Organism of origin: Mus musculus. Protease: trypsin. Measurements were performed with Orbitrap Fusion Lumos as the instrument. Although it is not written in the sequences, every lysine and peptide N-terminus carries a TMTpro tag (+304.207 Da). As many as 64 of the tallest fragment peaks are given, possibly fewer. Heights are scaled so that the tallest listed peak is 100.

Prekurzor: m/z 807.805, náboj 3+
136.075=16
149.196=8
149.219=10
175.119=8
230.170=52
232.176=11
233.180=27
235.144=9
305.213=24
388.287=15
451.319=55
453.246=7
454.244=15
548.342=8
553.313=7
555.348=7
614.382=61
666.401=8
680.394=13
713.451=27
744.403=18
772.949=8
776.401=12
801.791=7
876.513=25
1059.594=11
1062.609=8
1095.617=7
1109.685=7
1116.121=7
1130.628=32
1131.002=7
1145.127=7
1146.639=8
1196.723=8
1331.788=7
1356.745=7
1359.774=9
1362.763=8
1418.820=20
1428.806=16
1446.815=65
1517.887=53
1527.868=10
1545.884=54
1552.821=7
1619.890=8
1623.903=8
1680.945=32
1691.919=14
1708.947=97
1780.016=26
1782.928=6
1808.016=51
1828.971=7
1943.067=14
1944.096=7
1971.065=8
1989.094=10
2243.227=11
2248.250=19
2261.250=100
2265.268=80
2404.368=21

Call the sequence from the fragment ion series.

From precursor m/z 807.805 and charge 3+, the neutral mass comes to 2420.393 Da.

Here is the y series, read from the C-terminus and starting from water plus a proton (19.018):
y1 451.319: +432.301 = K(+304.21)
y2 614.382: +163.063 = Y
y3 713.451: +99.069 = V
y4 876.513: +163.062 = Y
y(n) 1062.609: +186.096 = a gap that could be W, or S + V
Beyond the last y ion, up to the whole peptide (MH+): 1358.79 = a gap, not read here

b ladder from the N-terminus, baseline proton = 1.007:
b2 548.342: +547.335 = a gap that could be R + S, after taking off the terminal +304.21
b4 1109.685: +561.343 = a gap that could be E + K(+304.21)
b5 1196.723: +87.038 = S
b6 1359.774: +163.051 = Y
b7 1446.815: +87.041 = S
b8 1545.884: +99.069 = V
b9 1708.947: +163.063 = Y
b10 1808.016: +99.069 = V
b11 1971.065: +163.049 = Y
Interval from the last b ion to the full peptide (MH+ less H2O): 432.32 = K(+304.21)

What the steps support is [547.335][561.343]SYSVYVYK; they leave the rest open.

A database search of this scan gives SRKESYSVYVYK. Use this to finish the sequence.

547.335: (tmtpro)-SR, 547.340 by calculation
561.343: K(tmtpro)E, 561.345 by calculation
Whole peptide: calculated 2420.389 Da, measured 2420.393.

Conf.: 99%
Explained peaks:
136.075: immonium Y
305.213: whole tag
451.319: y1
548.342: b2
555.348: b4++
614.382: y2
680.394: b6++
713.451: y3
801.791: parent-H2O+++
876.513: y4
1062.609: y6
1109.685: b4
1196.723: b5
1331.788: a6
1359.774: b6
1418.820: a7
1428.806: b7-H2O
1446.815: b7
1517.887: a8
1527.868: b8-H2O
1545.884: b8
1680.945: a9
1691.919: b9-NH3
1708.947: b9
1780.016: a10
1808.016: b10
1971.065: b11